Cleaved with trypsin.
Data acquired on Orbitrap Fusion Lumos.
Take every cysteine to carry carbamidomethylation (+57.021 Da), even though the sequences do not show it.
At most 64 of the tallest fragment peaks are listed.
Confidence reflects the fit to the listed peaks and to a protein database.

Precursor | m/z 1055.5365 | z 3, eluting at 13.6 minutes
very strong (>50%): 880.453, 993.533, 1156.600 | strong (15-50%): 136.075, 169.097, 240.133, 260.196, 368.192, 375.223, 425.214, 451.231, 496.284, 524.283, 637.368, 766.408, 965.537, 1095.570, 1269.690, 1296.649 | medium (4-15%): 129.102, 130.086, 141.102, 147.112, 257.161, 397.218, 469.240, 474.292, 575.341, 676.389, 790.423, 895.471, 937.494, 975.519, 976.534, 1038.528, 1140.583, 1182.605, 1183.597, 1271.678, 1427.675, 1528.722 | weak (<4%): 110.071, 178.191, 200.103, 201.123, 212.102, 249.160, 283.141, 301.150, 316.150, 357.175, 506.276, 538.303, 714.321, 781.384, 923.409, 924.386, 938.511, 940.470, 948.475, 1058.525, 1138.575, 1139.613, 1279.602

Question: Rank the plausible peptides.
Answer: VSTHVIENIYLPAAQTMNSGTFNTTVDIK (0.99)

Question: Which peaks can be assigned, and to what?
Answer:
ion	m/z
imm. H	110.071
y1-H2O	129.102
y1-NH3	130.086
imm. Y	136.075
y1	147.112
b2-H2O	169.097
internal AQ	200.103
internal TV	201.123
internal PAA	240.133
y2	260.196
internal AQT-H2O	283.141
internal AQT	301.150
internal TVD	316.150
internal IEN	357.175
internal PAAQ	368.192
y3	375.223
a4	397.218
b4	425.214
internal PAAQT	469.240
y4	474.292
a5	496.284
b5-H2O	506.276
b5	524.283
y5	575.341
b6	637.368
y6	676.389
b7	766.408
y7	790.423
b8	880.453
y8	937.494
y18²⁺	948.475
a9	965.537
b9-H2O	975.519
b9	993.533
y9	1038.528
y10	1095.570
b10-H2O	1138.575
b10	1156.600
y11	1182.605
b11	1269.690
y12-NH3	1279.602
y12	1296.649
y13	1427.675
y14	1528.722